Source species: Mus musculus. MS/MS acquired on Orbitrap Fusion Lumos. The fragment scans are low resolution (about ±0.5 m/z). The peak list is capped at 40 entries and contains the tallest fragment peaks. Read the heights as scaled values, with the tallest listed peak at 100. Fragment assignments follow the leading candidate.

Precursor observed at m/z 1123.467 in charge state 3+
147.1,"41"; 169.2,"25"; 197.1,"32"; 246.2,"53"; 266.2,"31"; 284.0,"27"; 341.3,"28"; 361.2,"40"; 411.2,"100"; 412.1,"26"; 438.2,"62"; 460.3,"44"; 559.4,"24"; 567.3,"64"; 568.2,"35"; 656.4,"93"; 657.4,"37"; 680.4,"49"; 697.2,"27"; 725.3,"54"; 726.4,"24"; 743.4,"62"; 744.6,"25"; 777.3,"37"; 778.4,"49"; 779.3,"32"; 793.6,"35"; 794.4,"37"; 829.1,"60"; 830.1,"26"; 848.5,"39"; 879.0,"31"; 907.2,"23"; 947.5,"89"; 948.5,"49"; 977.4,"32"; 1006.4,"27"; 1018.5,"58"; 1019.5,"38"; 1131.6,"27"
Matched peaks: no ion series assigned
Suggested sequence: unassigned